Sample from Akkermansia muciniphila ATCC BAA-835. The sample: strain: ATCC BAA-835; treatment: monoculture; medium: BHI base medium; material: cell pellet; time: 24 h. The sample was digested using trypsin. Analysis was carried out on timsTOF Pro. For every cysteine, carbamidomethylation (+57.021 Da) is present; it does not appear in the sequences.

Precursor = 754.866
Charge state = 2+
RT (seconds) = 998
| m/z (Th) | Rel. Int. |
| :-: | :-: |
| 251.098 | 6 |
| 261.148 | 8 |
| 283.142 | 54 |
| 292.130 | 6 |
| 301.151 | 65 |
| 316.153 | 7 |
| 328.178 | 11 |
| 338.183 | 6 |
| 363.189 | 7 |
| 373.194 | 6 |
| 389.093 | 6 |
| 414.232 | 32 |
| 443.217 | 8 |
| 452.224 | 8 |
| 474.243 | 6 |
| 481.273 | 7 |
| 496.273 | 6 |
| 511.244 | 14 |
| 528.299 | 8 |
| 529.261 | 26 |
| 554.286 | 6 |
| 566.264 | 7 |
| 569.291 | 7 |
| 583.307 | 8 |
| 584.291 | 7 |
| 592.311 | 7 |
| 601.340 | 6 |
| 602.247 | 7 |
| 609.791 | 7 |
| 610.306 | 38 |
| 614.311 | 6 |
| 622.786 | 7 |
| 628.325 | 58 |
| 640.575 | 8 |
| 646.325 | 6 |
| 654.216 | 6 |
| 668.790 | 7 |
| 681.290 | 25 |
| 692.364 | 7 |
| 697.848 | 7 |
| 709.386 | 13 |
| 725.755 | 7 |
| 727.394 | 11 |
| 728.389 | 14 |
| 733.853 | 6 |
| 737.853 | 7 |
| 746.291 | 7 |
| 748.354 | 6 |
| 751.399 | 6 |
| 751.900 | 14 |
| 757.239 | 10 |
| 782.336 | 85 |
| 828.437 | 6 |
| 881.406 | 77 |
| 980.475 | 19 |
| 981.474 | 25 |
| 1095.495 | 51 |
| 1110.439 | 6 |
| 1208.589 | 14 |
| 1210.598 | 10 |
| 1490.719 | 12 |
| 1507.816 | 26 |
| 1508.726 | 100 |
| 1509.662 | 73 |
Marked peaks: 338.183 = y2 +YR; 452.224 = y3 +N; 566.264 = y4 +N; 681.290 = y5 +D; 782.336 = y6 +T; 881.406 = y7 +V; 980.475 = y8 +V; 1095.495 = y9 +D; 1208.589 = y10 +I; 697.848 = y12²⁺ +SV; 301.151 = b3 +NSV; 414.232 = b4 +I; 529.261 = b5 +D; 628.325 = b6 +V; 727.394 = b7 +V; 828.437 = b8 +T; 283.142 = b3-H2O; 511.244 = b5-H2O; 610.306 = b6-H2O; 709.386 = b7-H2O; 1508.726 = precursor
Top hit: NSVIDVVTDNNYR (high)
PTMs: none | Molecular formula: C63H101N19O24 | Calculated monoisotopic mass: 1507.7267 Da | Intensity explained: 63% | Bond coverage: 10 of 12 | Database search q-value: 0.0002 | Peptide ends: one end was not made by the enzyme | Residues whose order the peaks leave open: S2-V3, Y12-R13